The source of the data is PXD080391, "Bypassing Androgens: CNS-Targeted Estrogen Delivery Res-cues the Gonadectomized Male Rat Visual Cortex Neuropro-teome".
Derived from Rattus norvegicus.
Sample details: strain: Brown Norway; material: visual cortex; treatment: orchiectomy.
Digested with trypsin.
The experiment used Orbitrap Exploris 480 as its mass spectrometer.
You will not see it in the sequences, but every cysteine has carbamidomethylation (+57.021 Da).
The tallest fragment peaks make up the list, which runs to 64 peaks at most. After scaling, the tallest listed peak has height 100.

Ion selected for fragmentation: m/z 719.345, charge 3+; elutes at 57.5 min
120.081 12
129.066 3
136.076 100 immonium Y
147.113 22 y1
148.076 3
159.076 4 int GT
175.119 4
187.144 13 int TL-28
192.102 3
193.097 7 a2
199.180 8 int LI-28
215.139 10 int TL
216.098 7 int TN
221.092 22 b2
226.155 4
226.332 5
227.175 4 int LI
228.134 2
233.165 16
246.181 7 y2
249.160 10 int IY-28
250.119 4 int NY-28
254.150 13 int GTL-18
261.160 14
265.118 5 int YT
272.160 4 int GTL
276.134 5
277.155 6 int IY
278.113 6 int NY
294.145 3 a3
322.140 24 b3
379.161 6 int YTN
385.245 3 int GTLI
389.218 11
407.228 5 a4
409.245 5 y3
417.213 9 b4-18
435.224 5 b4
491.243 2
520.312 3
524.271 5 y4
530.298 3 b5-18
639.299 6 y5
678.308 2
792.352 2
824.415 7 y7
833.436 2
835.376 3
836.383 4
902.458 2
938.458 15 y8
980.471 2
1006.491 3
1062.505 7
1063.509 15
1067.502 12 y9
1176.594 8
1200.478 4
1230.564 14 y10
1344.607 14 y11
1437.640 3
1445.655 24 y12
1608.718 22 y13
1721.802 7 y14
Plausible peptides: {"YGTLIYTNYENGKDDYVK": "99%"}
Mods: none | Chemical formula: C98H142N22O33 | Calculated mass: 2155.0110 Da | Explained intensity: 75% | Backbone bonds with an ion: 15 of 17 | Protein: Glutathione S-transferase P (Gstp1, P04906) | Observed mass: 2155.013 Da | Stretches of unproven order: Y1-G2, G12-K13